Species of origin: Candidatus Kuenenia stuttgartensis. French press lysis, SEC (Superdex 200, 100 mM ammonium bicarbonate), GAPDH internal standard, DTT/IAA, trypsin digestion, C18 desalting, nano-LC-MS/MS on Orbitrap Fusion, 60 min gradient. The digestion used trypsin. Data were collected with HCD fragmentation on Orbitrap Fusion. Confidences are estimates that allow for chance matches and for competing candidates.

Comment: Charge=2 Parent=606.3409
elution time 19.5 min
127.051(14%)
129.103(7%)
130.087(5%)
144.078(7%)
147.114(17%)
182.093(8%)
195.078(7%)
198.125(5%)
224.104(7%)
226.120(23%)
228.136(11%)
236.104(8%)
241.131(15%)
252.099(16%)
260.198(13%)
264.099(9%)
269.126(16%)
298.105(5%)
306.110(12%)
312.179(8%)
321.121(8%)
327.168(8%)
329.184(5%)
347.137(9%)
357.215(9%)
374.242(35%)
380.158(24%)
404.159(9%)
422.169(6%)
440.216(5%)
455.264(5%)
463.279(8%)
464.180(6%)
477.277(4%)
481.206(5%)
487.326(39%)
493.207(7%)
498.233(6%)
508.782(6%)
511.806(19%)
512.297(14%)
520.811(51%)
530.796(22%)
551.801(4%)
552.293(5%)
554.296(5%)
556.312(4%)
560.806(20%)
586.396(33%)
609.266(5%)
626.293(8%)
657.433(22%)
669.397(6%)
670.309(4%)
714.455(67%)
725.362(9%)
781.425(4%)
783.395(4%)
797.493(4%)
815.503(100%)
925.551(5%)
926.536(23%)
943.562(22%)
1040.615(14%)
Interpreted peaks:
129.10: y1-H2O
130.09: y1-NH3
144.08: a1
147.11: y1
198.13: internal PQ-CO
226.12: internal PQ
228.14: internal IN
241.13: a2
252.10: b2-NH3
260.20: y2
269.13: b2
327.17: internal PQT
329.18: internal TGAV
357.22: y3-NH3
374.24: y3
380.16: b3-NH3
463.28: y9-H2O²⁺
481.21: b4-NH3
487.33: y4
498.23: b4
511.81: y10-H2O²⁺
512.30: y10-NH3²⁺
520.81: y10²⁺
554.30: internal PQTGAV
586.40: y5
609.27: b6-NH3
626.29: b6
657.43: y6
714.46: y7
725.36: b7
797.49: y8-H2O
815.50: y8
925.55: y9-H2O
926.54: y9-NH3
943.56: y9
1040.62: y10
Rank 1: (+57.02)-NPQTGAVINIK [tentative]